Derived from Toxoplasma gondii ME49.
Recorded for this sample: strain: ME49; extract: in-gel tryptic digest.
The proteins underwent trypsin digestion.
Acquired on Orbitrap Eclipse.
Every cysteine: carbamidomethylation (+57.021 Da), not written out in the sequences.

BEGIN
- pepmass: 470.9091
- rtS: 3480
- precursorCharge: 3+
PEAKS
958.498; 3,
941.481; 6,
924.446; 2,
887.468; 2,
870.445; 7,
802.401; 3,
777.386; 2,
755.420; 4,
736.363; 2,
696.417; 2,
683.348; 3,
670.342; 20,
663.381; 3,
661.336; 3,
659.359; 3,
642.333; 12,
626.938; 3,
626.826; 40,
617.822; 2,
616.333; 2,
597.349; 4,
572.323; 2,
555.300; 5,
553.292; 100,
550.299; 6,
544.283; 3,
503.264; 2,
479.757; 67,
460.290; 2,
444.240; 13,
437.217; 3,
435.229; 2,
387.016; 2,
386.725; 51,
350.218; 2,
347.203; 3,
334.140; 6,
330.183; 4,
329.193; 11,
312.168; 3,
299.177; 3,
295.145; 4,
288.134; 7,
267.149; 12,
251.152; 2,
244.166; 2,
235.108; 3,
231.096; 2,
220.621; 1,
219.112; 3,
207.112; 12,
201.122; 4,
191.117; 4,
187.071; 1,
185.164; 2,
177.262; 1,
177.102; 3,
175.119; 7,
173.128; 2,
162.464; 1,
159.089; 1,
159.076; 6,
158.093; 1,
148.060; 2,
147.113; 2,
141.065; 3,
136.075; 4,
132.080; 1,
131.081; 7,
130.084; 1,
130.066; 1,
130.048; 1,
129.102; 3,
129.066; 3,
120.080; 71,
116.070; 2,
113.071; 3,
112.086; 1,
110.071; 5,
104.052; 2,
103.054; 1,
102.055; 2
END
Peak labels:
112.086 → imm(R-NH3)
120.080 → imm(F)
131.081 → a2+
141.065 → b2-H2O+
158.093 → y1-NH3+
159.076 → b2+
173.128 → int(LS-CO)
175.119 → y1+
187.071 → int(AD)
191.117 → int(FA-CO)
201.122 → int(LS)
207.112 → int(SF-CO)
219.112 → int(FA)
235.108 → int(SF)
267.149 → int(FF-CO)
288.134 → b3-H2O+
295.145 → int(FF)
312.168 → y3-NH3+
329.193 → y3+
330.183 → y6++
334.140 → int(FAD)
386.725 → y7++
435.229 → y8-H2O++
444.240 → y8++
479.757 → y9++
544.283 → y10-H2O++
553.292 → y10++
555.300 → y5-NH3+
572.323 → y5+
617.822 → y11-H2O++
626.826 → y11++
642.333 → y6-NH3+
659.359 → y6+
661.336 → y12-H2O++
670.342 → y12++
755.420 → y7-NH3+
870.445 → y8-NH3+
887.468 → y8+
941.481 → y9-NH3+
958.498 → y9+
First choice: ASFFADLSSRPGR, probability 0.99
Molecular formula: C62H95N19O19 | Calculated mass: 1409.7052 Da | Explained intensity: 84% | Bonds covered: 10 of 12 | Protein: Uncharacterized protein (TGME49_226660, S8F0Z2) | Measured neutral mass: 1409.705 Da